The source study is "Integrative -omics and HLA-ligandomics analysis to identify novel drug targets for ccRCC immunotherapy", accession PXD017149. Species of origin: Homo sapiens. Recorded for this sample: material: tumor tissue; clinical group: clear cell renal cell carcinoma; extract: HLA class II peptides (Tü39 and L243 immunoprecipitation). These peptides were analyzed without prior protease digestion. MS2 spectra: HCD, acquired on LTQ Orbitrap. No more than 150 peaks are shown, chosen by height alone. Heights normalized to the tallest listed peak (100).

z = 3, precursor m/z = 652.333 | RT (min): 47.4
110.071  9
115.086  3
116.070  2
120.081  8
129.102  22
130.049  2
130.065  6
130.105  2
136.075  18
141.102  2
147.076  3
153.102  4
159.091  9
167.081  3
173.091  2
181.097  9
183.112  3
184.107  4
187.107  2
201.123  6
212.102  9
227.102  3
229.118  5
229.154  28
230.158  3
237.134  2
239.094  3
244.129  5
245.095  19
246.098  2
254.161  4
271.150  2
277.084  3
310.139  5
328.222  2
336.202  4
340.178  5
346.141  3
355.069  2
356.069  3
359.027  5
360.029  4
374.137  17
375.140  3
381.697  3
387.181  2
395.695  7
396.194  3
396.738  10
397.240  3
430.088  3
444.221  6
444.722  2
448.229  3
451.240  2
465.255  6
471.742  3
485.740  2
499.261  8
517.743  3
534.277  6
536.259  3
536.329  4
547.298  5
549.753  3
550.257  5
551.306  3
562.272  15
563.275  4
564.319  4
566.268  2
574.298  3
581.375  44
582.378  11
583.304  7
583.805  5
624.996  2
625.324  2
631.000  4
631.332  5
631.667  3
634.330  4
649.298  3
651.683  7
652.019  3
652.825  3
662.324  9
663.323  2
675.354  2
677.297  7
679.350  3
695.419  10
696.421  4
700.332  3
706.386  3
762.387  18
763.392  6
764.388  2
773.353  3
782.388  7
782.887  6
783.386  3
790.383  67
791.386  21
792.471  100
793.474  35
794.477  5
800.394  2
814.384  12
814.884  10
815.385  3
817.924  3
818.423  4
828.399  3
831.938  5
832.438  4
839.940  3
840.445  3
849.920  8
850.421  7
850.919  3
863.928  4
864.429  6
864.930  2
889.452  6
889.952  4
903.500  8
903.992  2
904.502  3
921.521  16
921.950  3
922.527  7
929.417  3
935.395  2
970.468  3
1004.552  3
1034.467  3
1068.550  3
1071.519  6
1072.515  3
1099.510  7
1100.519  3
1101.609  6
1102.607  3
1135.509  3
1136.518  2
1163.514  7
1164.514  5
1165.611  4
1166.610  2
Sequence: LDNRYQPM[+15.9949]EPNPRVPL
Certainty: 99%
PTMs: oxidation on M8
Molecular formula: C85H135N25O26S
Cleavages seen: 11 of 15
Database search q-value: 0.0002
Protein match: Myeloperoxidase (MPO, P05164)
Location: 512-527
Organism: Homo sapiens
Order taken from the database: L1-D2, N3-R4, P12-R13, P15-L16
Assignments: 136.075 [imm(Y)] | 184.107 [internal PN-CO] | 201.123 [a2] | 212.102 [internal PN] | 227.102 [internal EP] | 229.118 [b2] | 229.154 [y2] | 230.158 [y2 isotope] | 245.095 [internal PM[+15.9949]] | 246.098 [internal PM[+15.9949] isotope] | 254.161 [internal PR] | 271.150 [internal NR] | 277.084 [internal M[+15.9949]E] | 328.222 [y3] | 374.137 [internal PM[+15.9949]E] | 375.140 [internal PM[+15.9949]E isotope] | 387.181 [b6-NH3++] | 395.695 [b6++] | 396.194 [b6++ isotope] | 396.738 [y7++] | 397.240 [y7++ isotope] | 444.221 [b7++] | 444.722 [b7++ isotope] | 448.229 [internal RYQ] | 465.255 [internal PNPR] | 499.261 [b4] | 517.743 [b8++] | 551.306 [y10-CH4SO++] | 562.272 [internal NRYQ] | 563.275 [internal NRYQ isotope] | 574.298 [y10-H2O++] | 581.375 [y5] | 582.378 [y5 isotope] | 583.304 [y10++] | 583.805 [y10++ isotope] | 631.000 [parent-CH4SO+++] | 631.332 [parent-CH4SO+++ isotope] | 631.667 [parent-CH4SO+++ 2nd isotope] | 634.330 [a5] | 662.324 [b5] | 663.323 [b5 isotope] | 695.419 [y6] | 696.421 [y6 isotope] | 762.387 [a6] | 763.392 [a6 isotope] | 773.353 [b6-NH3] | 790.383 [b6] | 791.386 [b6 isotope] | 792.471 [y7] | 793.474 [y7 isotope] | 794.477 [y7 2nd isotope] | 814.384 [b13++] | 814.884 [b13++ isotope] | 815.385 [b13++ 2nd isotope] | 903.500 [y8-H2O] | 904.502 [y8-H2O isotope] | 921.521 [y8] | 922.527 [y8 isotope] | 970.468 [b8-CH4SO] | 1004.552 [y9-CH4SO] | 1034.467 [b8] | 1068.550 [y9] | 1099.510 [b9-CH4SO] | 1100.519 [b9-CH4SO isotope] | 1101.609 [y10-CH4SO] | 1102.607 [y10-CH4SO isotope] | 1163.514 [b9] | 1164.514 [b9 isotope] | 1165.611 [y10] | 1166.610 [y10 isotope]